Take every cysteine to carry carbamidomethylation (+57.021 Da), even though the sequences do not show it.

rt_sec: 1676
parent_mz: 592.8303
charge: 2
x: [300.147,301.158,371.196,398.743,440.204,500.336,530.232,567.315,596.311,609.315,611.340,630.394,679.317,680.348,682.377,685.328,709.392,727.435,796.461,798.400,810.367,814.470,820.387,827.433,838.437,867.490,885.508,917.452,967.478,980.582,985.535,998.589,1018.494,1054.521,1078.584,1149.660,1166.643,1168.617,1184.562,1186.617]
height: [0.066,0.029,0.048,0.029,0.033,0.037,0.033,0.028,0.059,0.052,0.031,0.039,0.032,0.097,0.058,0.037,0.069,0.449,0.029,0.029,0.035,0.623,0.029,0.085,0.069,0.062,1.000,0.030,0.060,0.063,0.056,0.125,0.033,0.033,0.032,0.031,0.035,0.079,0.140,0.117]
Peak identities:
y6	630.394
y7 +P	727.435
y8 +S	814.470
y9 +A	885.508
y10 +I	998.589
b4	371.196
y8-H2O	796.461
y9-H2O	867.490
y10-H2O	980.582
Putative IDs:
1) DAIASPELLAGK	90%
Modified residues: none
Calculated mass: 1183.6449 Da
Mass error: +1.0 ppm
Share of listed intensity explained: 61%
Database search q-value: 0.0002
Measured neutral mass: 1183.646 Da
Stretches of unproven order: D1-A2, E7-K12

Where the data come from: The sample originates from Phytophthora nicotianae. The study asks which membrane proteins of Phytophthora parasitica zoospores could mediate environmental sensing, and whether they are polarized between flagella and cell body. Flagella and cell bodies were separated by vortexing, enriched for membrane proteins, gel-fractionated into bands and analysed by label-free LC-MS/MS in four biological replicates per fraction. Protease: trypsin. MS instrument: timsTOF Pro.